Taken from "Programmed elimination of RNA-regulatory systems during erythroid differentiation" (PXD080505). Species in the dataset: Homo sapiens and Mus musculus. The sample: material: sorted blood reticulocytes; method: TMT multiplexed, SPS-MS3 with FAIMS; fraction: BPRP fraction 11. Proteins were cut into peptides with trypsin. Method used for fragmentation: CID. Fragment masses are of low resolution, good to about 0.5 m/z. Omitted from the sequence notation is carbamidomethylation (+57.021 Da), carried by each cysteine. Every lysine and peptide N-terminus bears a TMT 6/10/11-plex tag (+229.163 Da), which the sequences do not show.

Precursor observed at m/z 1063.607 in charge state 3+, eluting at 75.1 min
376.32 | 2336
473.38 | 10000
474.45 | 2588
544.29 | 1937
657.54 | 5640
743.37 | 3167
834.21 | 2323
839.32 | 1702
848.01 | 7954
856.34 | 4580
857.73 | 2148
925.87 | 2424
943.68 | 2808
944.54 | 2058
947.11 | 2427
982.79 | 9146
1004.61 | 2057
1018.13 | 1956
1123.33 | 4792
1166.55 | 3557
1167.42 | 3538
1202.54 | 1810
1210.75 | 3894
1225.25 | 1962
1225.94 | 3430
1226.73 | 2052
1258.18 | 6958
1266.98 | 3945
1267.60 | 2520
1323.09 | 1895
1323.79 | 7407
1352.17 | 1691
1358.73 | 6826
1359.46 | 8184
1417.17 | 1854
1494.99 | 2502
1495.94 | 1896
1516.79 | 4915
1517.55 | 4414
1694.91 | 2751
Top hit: QEAGQISPNRPTSVPTAPALSSIIAPK
Certainty: 99%
Not ruled out: none in contention
Modifications: only the fixed ones
Chemical formula: C135[13C]8H240N36[15N]2O43
Monoisotopic mass: 3187.7971 Da
Share of listed intensity explained: 60%
Backbone bonds with an ion: 14 of 26
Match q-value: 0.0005
Taxon: Mus musculus
Observed mass: 3187.799 Da
Residues the ladder does not order: Q1-E2, A3-Q5, P8-N9, R10-V14, P15-T16, P18-L20, S22-I23
What each peak is:
376.32 → y1
473.38 → y2
544.29 → y3
657.54 → y4
857.73 → y6
1225.94 → y10
1494.99 → y13
1018.13 → y18 2+
1352.17 → y25 2+
743.37 → b5
856.34 → b6
943.68 → b7
1694.91 → b14
848.01 → b14 2+
947.11 → b16 2+
982.79 → b17 2+
1123.33 → b20 2+
1166.55 → b21 2+
1266.98 → b23 2+
1323.09 → b24 2+
1358.73 → b25 2+
474.45 → y2 M+1
1495.94 → y13 M+1